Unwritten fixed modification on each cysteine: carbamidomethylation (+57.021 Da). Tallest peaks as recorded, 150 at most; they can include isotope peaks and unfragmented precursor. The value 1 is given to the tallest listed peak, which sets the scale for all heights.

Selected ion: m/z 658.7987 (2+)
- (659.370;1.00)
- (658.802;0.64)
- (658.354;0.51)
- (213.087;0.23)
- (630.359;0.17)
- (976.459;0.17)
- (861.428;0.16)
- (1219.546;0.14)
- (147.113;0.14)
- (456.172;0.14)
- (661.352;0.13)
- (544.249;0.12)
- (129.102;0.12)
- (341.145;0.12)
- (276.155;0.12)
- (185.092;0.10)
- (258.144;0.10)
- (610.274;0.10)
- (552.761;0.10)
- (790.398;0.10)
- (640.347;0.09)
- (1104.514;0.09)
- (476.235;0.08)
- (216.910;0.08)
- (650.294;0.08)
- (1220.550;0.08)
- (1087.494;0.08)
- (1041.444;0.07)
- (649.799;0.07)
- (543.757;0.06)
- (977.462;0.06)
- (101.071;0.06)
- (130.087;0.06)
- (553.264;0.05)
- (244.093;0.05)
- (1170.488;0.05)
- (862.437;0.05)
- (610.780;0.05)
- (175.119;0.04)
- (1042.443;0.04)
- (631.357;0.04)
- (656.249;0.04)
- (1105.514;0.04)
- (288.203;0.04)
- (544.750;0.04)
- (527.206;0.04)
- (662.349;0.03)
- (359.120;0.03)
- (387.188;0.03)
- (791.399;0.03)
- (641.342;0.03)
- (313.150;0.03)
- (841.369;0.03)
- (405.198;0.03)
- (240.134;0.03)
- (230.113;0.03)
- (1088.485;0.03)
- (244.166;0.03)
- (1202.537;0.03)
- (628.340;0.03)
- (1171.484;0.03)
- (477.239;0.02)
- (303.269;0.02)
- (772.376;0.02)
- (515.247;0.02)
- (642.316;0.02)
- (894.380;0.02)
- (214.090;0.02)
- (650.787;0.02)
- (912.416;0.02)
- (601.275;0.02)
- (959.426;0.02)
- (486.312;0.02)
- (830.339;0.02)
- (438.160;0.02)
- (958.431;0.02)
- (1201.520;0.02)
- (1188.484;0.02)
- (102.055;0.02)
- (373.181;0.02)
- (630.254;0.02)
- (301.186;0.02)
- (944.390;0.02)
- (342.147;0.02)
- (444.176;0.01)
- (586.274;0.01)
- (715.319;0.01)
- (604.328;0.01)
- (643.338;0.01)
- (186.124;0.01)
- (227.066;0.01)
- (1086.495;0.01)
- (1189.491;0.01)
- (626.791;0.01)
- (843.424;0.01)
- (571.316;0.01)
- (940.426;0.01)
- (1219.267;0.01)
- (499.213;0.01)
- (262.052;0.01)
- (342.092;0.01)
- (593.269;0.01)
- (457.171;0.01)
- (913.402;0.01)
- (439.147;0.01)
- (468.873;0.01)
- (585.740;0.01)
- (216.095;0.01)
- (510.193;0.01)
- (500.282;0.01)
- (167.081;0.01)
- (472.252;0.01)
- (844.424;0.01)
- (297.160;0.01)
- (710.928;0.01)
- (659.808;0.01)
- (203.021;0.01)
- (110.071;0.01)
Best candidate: PDQDAEGKAEEK (confidence 0.90)
PTMs: none; Formula: C53H85N15O24; Monoisotopic mass: 1315.5892 Da; Matched intensity: 63%; Backbone bonds with an ion: 11 of 11; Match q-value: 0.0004; From protein: Brain acid soluble protein 1 (BASP1, P80723); Residues whose order the peaks leave open: none
Explained peaks:
mz,ion
101.071,Imm-Q
102.055,Imm-E
129.102,y1-H2O
130.087,y1-NH3
147.113,y1
185.092,a2
186.124,internal GK
213.087,b2
214.090,b2 isotope
244.093,internal DQ
258.144,y2-H2O
276.155,y2
313.150,a3
341.145,b3
342.147,b3 isotope
359.120,internal DQD
387.188,y3-H2O
405.198,y3
438.160,b4-H2O
439.147,b4-NH3
456.172,b4
476.235,y4
477.239,y4 isotope
499.213,a5
527.206,b5
543.757,y10-H2O^2
544.249,y10-NH3^2
544.750,y10-NH3^2 isotope
552.761,y10^2
553.264,y10^2 isotope
585.740,b11^2
601.275,y11-H2O^2
604.328,y5
610.274,y11^2
610.780,y11^2 isotope
643.338,y6-H2O
649.799,precursor-H2O^2
650.294,precursor-NH3^2
656.249,b6
658.802,precursor^2
661.352,y6
662.349,y6 isotope
772.376,y7-H2O
790.398,y7
791.399,y7 isotope
841.369,b8
843.424,y8-H2O
844.424,y8-H2O isotope
861.428,y8
862.437,y8 isotope
912.416,b9
959.426,y9-NH3
976.459,y9
977.462,y9 isotope
1041.444,b10
1042.443,b10 isotope
1086.495,y10-H2O
1087.494,y10-NH3
1104.514,y10
1105.514,y10 isotope
1170.488,b11
1171.484,b11 isotope
1201.520,y11-H2O
1219.546,y11
1220.550,y11 isotope

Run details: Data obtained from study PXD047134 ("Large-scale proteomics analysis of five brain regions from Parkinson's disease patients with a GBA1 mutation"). Sample organism: Homo sapiens. Recorded for this sample: material: brain tissue; clinical group: idiopathic Parkinson's disease. Digestion was done with trypsin. Instrument and fragmentation method: Q Exactive HF, HCD.